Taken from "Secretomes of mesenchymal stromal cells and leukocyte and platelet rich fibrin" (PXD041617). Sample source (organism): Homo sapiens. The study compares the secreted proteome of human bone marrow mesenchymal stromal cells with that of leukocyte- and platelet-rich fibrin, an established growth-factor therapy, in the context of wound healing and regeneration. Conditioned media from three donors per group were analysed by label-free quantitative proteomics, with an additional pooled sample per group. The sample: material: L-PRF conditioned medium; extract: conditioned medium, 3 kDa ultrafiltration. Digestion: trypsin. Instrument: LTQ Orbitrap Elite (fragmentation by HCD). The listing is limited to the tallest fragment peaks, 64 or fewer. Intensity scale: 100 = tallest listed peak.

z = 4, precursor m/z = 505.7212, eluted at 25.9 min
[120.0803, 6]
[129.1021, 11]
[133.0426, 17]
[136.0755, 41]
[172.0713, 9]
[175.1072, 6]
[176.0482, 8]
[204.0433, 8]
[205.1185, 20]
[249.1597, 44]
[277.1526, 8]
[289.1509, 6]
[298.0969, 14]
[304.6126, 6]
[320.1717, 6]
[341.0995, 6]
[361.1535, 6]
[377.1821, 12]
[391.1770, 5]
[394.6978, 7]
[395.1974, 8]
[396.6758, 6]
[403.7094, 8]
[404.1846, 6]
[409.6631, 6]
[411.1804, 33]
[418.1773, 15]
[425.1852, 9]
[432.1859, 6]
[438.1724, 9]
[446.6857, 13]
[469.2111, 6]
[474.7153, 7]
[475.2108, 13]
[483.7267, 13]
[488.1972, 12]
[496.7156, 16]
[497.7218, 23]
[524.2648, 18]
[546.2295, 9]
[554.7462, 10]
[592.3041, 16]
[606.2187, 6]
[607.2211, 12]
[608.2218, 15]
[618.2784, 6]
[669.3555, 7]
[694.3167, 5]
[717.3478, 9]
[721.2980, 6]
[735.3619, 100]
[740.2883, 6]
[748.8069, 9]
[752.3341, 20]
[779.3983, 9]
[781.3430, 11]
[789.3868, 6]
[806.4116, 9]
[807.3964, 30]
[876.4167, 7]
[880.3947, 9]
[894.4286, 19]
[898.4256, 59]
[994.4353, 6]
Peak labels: 129.10 y1-H2O+, 133.04 imm C(cam), 391.18 b6++, 411.18 b3+, 432.19 y7-NH3++, 469.21 y8++, 497.72 y9++, 524.26 b4+, 546.23 y10-NH3++, 554.75 y10++, 592.30 y5+, 740.29 y13-NH3++, 748.81 y13++, 752.33 y6+, 781.34 b6+, 880.39 y7+, 994.44 y9+
Likeliest peptide: IC[+57.0215]HLPC[+57.0215]MNGGQC[+57.0215]SSRDK [confident]
PTMs: carbamidomethylation on C2, carbamidomethylation on C6 and carbamidomethylation on C12 | Elemental formula: C78H130N28O27S4 | Error: +0.7 ppm | Matched intensity: 25% | Species: Homo sapiens | Observed mass: 2018.856 Da | Stretches of unproven order: I1-H3, P5-C6, S13-K17